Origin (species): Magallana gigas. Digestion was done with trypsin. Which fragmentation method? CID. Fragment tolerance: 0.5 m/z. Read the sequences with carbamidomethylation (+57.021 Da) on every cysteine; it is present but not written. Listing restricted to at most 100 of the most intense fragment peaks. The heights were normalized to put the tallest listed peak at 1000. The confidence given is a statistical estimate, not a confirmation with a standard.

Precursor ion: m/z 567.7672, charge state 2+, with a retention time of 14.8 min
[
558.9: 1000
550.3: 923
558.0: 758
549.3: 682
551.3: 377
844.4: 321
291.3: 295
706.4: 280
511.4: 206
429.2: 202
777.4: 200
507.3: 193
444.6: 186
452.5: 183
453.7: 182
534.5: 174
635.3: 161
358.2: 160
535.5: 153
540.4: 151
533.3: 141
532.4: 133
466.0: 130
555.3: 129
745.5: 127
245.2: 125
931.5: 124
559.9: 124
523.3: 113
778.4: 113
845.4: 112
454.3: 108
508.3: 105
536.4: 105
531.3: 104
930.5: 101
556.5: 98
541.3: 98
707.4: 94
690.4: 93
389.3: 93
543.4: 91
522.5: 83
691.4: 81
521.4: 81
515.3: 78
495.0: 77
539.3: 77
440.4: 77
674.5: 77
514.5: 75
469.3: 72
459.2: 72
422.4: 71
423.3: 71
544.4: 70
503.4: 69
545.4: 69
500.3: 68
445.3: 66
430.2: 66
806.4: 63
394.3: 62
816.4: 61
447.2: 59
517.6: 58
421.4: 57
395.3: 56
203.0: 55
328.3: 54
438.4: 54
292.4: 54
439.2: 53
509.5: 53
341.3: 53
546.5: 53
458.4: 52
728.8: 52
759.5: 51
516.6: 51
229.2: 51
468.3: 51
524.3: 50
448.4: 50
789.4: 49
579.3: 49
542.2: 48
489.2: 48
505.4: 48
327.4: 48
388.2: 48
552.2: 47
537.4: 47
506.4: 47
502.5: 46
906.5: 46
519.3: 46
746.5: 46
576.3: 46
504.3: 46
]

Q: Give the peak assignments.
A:
mz,ion
291.3,y3 +SGK
507.3,y5 +TD
635.3,y6 +K
706.4,y7 +A
777.4,y8 +A
906.5,y9 +E
511.4,y10^2 +D
229.2,b2 +[+42.0106]-AD
358.2,b3 +E
429.2,b4 +A
500.3,b5 +A
844.4,b8 +KTD
931.5,b9 +S
388.2,y4-18
489.2,y5-18
759.5,y8-18
816.4,a8
389.3,y8^2 or y4-17
558.9,parent-18^2
430.2,b4+i
707.4,y7+i
778.4,y8+i
845.4,b8+i

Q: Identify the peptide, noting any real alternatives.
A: [+42.0106]-ADEAAKTDSGK
Assignment confidence: 99%